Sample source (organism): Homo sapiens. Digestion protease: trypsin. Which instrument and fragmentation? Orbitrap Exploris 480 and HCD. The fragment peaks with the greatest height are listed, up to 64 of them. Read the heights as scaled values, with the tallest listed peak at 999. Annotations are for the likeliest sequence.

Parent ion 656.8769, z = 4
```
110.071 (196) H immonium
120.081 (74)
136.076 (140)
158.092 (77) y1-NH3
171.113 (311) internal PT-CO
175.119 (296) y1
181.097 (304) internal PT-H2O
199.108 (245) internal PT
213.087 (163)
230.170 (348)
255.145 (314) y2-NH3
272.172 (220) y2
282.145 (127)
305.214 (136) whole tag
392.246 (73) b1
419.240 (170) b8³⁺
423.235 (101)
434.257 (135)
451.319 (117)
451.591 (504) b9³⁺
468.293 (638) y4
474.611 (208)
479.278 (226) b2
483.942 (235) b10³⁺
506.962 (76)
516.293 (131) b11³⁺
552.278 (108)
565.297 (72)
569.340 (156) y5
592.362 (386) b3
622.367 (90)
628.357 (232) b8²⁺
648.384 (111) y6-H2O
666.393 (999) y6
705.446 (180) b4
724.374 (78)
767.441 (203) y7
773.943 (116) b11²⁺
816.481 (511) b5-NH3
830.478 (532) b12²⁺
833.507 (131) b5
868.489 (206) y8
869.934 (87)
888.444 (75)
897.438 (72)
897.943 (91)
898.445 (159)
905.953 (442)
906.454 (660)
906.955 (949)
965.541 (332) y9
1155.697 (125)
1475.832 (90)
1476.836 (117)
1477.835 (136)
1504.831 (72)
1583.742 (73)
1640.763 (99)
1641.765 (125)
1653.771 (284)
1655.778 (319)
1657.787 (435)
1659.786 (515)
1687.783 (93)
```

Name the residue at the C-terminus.
It is arginine (R).

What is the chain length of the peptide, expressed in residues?
It has 21 residues.

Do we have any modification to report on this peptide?
Yep: a TMTpro tag on the N-terminus.

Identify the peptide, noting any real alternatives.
{"(+304.21)-SSILQHERPPPLPTTPTPVPR": "high, 99%"}

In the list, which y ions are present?
y1, y2, y4, y5, y6, y7, y8 and y9.

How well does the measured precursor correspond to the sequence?
+0.5 ppm, based on a calculated m/z of 656.8765.

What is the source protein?
Isoform 3 of Sorbin and SH3 domain-containing protein 2 (SORBS2, O94875-3), residues 220 to 240; it is shared, with other genes numbering 2.

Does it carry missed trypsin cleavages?
The peptide contains none.